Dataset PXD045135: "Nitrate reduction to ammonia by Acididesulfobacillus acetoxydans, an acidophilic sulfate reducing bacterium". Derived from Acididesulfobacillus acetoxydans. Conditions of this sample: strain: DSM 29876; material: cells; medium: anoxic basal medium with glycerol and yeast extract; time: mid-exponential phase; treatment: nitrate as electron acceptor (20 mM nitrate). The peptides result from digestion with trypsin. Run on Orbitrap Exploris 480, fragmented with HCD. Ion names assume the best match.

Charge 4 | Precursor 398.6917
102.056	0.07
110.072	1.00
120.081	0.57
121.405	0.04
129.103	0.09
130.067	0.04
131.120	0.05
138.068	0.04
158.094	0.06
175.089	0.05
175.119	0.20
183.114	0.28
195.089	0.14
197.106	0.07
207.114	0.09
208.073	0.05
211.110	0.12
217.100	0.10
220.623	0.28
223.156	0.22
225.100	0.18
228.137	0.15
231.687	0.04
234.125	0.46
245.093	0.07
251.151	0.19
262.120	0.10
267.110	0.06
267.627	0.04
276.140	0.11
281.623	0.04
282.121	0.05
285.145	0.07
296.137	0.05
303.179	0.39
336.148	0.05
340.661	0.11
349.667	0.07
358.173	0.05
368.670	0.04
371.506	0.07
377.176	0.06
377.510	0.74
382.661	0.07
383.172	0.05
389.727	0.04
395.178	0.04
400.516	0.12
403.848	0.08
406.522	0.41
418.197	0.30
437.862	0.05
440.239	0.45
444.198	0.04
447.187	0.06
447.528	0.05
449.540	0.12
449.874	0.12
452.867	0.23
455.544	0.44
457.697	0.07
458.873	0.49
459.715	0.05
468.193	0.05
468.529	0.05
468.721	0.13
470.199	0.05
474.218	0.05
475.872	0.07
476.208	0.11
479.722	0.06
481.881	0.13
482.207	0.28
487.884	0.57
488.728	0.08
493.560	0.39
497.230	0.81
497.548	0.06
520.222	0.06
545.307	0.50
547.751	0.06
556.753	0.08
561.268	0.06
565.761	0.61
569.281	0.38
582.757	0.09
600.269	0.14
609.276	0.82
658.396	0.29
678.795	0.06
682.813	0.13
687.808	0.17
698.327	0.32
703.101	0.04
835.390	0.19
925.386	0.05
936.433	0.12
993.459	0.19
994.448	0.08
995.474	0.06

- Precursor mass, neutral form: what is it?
  Evaluating 4 × (m/z − 1.00728) gives 1590.738 Da.

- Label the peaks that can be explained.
    175.119 y1
  303.179 y3
  440.239 y4
  220.623 y4++
  569.281 y5
  285.145 y5++
  698.327 y6
  349.667 y6++
  835.390 y7
  418.197 y7++
  936.433 y8
  468.721 y8++
  993.459 y9
  497.230 y9++
  565.761 y10++
  377.510 y10+++
  609.276 y11++
  406.522 y11+++
  682.813 y12++
  455.544 y12+++
  493.560 y13+++
  228.137 b2
  449.540 b12+++
  158.094 y1-NH3
  276.140 y5-H2O++
  340.661 y6-H2O++
  459.715 y8-H2O++
  556.753 y10-H2O++
  600.269 y11-H2O++
  211.110 b2-NH3
  195.089 HG internal
  197.106 SH-CO internal
  225.100 SH internal
  234.125 NF-CO internal
  262.120 NF internal
  267.110 HE internal
  282.121 SHG internal
  296.137 HGT internal
  383.172 SHGT internal
  102.056 E immonium
  110.072 H immonium
  120.081 F immonium
  449.874 b12+++ iso1

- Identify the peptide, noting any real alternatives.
  1. LNFSHGTHEEHGAR, probability 0.99

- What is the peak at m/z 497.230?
  Identity of m/z 497.230: y9++ - the last 9 residues (GTHEEHGAR), charge 2+.

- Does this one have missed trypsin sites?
  Count: 0.

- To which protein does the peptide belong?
  Pyruvate kinase (DEACI_2592, A0A8S0WZE6), residues 33 to 46.